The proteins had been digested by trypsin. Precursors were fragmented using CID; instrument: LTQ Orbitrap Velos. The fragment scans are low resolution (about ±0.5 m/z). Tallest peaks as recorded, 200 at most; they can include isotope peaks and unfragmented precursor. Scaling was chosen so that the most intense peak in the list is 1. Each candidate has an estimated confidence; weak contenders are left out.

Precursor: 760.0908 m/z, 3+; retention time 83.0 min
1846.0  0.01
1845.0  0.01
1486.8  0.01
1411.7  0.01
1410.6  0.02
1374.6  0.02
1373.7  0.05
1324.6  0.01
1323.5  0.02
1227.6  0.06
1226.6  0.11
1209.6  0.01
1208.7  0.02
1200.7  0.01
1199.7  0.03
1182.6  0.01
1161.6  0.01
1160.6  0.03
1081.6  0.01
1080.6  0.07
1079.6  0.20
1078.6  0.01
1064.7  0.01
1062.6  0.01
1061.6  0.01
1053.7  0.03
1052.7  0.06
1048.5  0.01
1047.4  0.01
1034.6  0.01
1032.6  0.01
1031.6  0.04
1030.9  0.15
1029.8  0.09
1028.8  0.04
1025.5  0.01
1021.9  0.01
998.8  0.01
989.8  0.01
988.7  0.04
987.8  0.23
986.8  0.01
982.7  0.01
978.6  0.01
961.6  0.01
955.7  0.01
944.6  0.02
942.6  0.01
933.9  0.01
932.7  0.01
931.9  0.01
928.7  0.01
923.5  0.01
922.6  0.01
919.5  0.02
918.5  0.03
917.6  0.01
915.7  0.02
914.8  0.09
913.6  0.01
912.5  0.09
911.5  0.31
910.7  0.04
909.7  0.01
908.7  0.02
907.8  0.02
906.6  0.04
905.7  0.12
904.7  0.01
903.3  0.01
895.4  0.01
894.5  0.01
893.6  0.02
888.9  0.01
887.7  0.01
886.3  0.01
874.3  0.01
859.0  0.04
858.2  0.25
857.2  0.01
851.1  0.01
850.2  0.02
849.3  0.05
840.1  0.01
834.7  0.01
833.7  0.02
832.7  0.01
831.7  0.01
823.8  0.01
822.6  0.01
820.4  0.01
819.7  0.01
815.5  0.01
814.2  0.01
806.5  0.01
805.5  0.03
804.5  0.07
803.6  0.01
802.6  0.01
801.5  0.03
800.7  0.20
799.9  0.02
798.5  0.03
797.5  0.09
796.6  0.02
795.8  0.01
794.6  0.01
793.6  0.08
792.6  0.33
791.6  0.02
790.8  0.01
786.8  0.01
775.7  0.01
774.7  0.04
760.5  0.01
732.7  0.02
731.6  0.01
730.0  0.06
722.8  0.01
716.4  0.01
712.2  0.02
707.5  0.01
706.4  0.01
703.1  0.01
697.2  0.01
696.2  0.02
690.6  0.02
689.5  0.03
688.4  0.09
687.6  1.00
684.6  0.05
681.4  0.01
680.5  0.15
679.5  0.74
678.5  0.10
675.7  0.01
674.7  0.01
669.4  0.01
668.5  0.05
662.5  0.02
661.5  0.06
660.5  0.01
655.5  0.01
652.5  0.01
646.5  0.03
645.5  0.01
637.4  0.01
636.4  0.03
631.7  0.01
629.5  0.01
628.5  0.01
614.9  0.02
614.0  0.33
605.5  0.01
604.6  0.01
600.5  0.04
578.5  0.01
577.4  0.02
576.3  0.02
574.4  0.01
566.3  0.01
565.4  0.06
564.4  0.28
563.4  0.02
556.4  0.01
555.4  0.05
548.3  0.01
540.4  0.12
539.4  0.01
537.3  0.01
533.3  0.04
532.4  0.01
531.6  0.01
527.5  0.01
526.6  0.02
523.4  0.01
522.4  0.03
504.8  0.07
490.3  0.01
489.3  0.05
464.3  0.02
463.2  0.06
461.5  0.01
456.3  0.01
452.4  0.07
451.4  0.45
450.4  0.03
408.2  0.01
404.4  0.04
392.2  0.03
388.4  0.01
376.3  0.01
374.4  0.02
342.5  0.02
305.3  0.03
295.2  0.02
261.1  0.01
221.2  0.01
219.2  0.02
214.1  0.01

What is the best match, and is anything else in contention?
(itraq8)-SYLENPAFM(ox)LLDLK(itraq8)
P(correct): 0.99

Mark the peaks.
y(1) at 451.4, y(2) at 564.4, y(3) at 679.5, y(4) at 792.6, y(5) at 905.7, y(6) at 1052.7, y(7) at 1199.7, y(7)++ at 600.5, y(9)++ at 684.6, b(1) at 392.2, b(2) at 555.4, b(3) at 668.5, b(4) at 797.5, b(5) at 911.5, b(7) at 1079.6, b(7)++ at 540.4, b(8) at 1226.6, b(8)++ at 614.0, b(9) at 1373.7, b(9)++ at 687.6, b(11)++ at 800.7, b(12)++ at 858.2, b(13)++ at 914.8, y(3)-H2O at 661.5, b(9)-H2O++ at 678.5, b(11)-H2O++ at 791.6, y(1) M+1 at 452.4, b(2) M+1 at 556.4, y(2) M+1 at 565.4, b(3) M+1 at 669.4, y(3) M+1 at 680.5, y(4) M+1 at 793.6, b(4) M+1 at 798.5, y(5) M+1 at 906.6, b(5) M+1 at 912.5, y(6) M+1 at 1053.7, b(7) M+1 at 1080.6, y(7) M+1 at 1200.7, b(8) M+1 at 1227.6, b(9) M+1 at 1374.6

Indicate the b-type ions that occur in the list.
b1, b2, b3, b4, b5, b7, b8, b9, b11, b12 and b13.

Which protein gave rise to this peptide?
Dihydrolipoamide acetyltransferase component of pyruvate dehydrogenase complex (Dbt, F7EMY8, Rattus norvegicus), residues 469 to 482.

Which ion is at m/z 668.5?
The peak at m/z 668.5 belongs to b(3), i.e. the first 3 residues (SYL), charge 1+.

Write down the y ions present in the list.
y1, y2, y3, y4, y5, y6, y7 and y9.